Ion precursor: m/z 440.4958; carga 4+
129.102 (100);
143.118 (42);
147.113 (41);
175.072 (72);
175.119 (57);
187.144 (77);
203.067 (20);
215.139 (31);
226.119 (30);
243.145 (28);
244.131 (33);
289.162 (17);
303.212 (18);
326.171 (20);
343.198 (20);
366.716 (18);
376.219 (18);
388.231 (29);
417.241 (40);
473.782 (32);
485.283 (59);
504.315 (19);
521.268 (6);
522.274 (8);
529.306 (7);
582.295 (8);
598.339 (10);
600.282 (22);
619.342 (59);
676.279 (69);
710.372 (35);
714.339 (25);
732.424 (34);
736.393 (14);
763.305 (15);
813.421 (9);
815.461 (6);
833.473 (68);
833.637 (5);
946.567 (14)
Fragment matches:
ion	m/z
y1+	147.113
y4+	376.219
y5+	504.315
y6+	619.342
y7+	732.424
y7++	366.716
y8+	833.473
y8++	417.241
y9++	473.782
b2+	244.131
b3+	343.198
b7+	714.339
y1-H2O+	129.102
y8-H2O+	815.461
b2-H2O+	226.119
b3-NH3+	326.171
internal IT-CO	187.144
internal IT	215.139
Top hit: DKVQAGDVITIDKATGK
Match probability: 99%
PTMs: none; Molecular formula: C75H131N21O27; Calculated mass: 1757.9523 Da; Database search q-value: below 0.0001; Source protein: RuvB-like 2 (Ruvbl2, Q9WTM5); Protein's organism: Mus musculus

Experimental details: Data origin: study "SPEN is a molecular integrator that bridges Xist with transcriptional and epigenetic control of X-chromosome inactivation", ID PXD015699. Source organism: Mus musculus. Experimental condition: material: nuclear extract; extract: GFP-trap immunoprecipitate. Peptides were generated by digestion with trypsin. Data were collected with HCD fragmentation on Q Exactive HF-X.